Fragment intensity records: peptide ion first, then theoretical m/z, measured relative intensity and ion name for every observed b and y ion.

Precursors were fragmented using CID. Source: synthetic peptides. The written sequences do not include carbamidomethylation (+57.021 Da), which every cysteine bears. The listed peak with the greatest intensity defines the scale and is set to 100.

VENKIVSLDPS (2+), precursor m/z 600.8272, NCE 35
-----
    203.103|40% y2
    229.118|3% b2
    318.130|53% y3
    343.161|2% b3
    385.724|2% b7^2+
    429.750|3% y8^2+
    431.214|3% y4
    442.266|8% b8^2+
    471.256|8% b4
    486.772|4% y9^2+
    499.779|4% b9^2+
    518.246|53% y5
    548.306|14% b10^2+
    551.293|10% y10^2+
    584.340|19% b5
    617.314|12% y6
    683.409|86% b6
    730.398|7% y7
    770.441|12% b7
    858.493|3% y8
    883.525|100% b8
    972.536|14% y9
    998.552|91% b9
-----

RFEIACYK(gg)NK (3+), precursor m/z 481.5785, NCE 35
-----
    147.113|2% y1
    252.150|2% y3^2+
    261.156|25% y2
    273.655|2% b4^2+
    304.177|2% b2
    309.174|39% b5^2+
    333.682|21% y4^2+
    389.189|19% b6^2+
    413.697|68% y5^2+
    433.219|25% b3
    449.216|26% y6^2+
    470.721|7% b7^2+
    503.294|56% y3
    505.758|7% y7^2+
    546.303|80% b4
    591.790|19% b8^2+
    617.341|100% b5
    666.357|80% y4
    777.371|34% b6
    826.388|35% y5
    897.425|4% y6
    940.435|9% b7
-----

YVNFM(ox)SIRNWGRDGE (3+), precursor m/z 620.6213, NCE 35
-----
    263.139|8% b2
    377.182|2% b3
    495.231|8% y8^2+
    514.255|4% b8^2+
    524.250|2% b4
    533.231|14% y5
    551.773|3% y9^2+
    571.277|3% b9^2+
    595.289|7% y10^2+
    664.316|5% b10^2+
    668.807|7% y11^2+
    671.286|1% b5
    719.311|2% y6
    742.341|21% y12^2+
    758.318|2% b6
    799.362|100% y13^2+
    828.391|2% b13^2+
    833.354|3% y7
    848.897|12% y14^2+
    856.902|6% b14^2+
-----

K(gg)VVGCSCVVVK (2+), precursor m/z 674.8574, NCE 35
-----
    246.181|5% y2
    342.214|25% b2
    345.250|7% y3
    373.187|1% b6^2+
    441.282|45% b3
    444.318|20% y4
    498.303|6% b4
    502.736|5% b8^2+
    552.270|12% b9^2+
    553.788|5% y10^2+
    601.805|8% b10^2+
    604.349|4% y5
    658.334|11% b5
    691.381|10% y6
    745.366|5% b6
    851.411|6% y7
    905.397|9% b7
    908.433|81% y8
    1004.465|9% b8
    1007.501|100% y9
    1103.534|13% b9
    1106.570|6% y10
    1202.602|14% b10
-----